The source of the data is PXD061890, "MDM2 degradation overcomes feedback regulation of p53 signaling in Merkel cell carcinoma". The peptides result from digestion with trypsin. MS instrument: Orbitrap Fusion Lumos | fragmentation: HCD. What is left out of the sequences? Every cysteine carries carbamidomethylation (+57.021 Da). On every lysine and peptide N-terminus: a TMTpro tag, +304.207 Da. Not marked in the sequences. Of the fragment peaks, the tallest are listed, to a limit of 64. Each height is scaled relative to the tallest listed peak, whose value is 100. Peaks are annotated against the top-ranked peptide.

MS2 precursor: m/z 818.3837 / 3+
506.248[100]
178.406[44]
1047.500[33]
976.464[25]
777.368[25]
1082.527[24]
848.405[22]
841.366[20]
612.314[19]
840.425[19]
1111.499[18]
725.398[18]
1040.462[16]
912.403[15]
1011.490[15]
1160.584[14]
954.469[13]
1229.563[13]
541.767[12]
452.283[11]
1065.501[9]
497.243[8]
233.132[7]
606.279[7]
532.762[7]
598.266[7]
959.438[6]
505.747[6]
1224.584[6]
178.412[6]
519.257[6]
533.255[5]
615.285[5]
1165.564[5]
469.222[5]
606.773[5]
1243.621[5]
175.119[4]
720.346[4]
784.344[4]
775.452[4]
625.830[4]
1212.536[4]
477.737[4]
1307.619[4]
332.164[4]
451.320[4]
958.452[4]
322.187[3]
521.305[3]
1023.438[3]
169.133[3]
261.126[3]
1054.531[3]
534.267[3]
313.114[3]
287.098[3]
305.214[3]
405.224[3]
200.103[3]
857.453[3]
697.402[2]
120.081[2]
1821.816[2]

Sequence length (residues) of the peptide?
Length: 18 residues.

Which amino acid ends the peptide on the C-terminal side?
R = arginine.

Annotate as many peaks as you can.
y1+ +R at 175.119, y2+ +F at 322.187, y3+ +M[+15.9949] at 469.222, y4+ +E at 598.266, y5+ +W at 784.344, y6+ +G at 841.366, y7+ +A at 912.403, y8+ +Q at 1040.462, y9+ +A at 1111.499, y10+ +I at 1224.584, b1+ +F at 452.283, b2+ +C at 612.314, b3+ +I at 725.398, b4+ +D at 840.425, b5+ +N at 954.469, b6+ +G at 1011.490, b7+ +A at 1082.527, b8+ +M[+15.9949] at 1229.563, y3-CH4SO+ at 405.224, y4-CH4SO+ at 534.267, y5-CH4SO+ at 720.346, y6-CH4SO+ at 777.368, y7-CH4SO+ at 848.405, y8-CH4SO+ at 976.464, y8-NH3+ at 1023.438, y9-CH4SO+ at 1047.500, y10-CH4SO+ at 1160.584, y11-CH4SO+ at 1307.619, b7-NH3+ at 1065.501, b8-CH4SO+ at 1165.564, b8-NH3+ at 1212.536, a3+ at 697.402, a7+ at 1054.531, int DNG at 287.098, int AM[+15.9949]I at 332.164, imm. F at 120.081, tag ion at 305.214

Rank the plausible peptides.
FCIDNGAM[+15.9949]IAQAGWEM[+15.9949]FR
Estimated confidence: almost certain

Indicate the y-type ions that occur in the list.
y1, y2, y3, y4, y5, y6, y7, y8, y9 and y10.

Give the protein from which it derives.
tRNA N6-adenosine threonylcarbamoyltransferase (OSGEP, Q9NPF4), residues 291 to 308.